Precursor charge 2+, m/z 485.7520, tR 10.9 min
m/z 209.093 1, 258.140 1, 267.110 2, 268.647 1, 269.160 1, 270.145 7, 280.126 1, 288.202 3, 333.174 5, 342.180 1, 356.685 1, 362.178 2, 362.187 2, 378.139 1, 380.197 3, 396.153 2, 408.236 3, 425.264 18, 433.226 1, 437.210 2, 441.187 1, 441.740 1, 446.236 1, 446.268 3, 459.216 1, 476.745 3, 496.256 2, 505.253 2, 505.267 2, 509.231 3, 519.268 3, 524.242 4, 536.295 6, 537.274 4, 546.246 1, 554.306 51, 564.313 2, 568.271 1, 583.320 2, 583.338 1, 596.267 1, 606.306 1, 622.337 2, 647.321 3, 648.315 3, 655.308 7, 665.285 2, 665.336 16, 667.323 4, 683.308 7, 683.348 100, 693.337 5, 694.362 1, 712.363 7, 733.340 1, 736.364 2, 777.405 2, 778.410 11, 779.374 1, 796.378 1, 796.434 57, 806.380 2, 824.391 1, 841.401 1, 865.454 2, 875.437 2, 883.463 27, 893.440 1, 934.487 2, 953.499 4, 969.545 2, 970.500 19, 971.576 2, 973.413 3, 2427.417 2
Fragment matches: y2 +IR 288.202 | y3 +H 425.264 | y4 +E 554.306 | y5 +E 683.348 | y5^2 342.180 | y6 +L 796.434 | y7 +S 883.463 | b5 546.246 | b6 +H 683.308 | b7 +I 796.378 | y3-17 408.236 | y4-18 536.295 | y4-17 537.274 | y4-18^2 268.647 | y5-18 665.336 | y5-18^2 333.174 | y6-18 778.410 | y7-18 865.454 | y7-18^2 433.226 | b3-18 270.145 | b6-18 665.285 | a6 655.308 | precursor-18^2 476.745 | precursor 970.500 | EH internal 267.110 | EHI internal 380.197 | EEH internal 396.153
Putative peptide: SSLEEHIR
Match probability: 0.99
Runners-up: none
Precursor mass error: +1.5 ppm
Intensity explained: 79%
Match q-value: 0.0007
Measured neutral mass: 969.489 Da

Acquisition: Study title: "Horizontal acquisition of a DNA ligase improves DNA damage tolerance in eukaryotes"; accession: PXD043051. The sample was prepared from Adineta vaga. Experimental condition: material: whole animal soluble protein extract. Enzyme: trypsin. Acquisition was done on timsTOF Pro.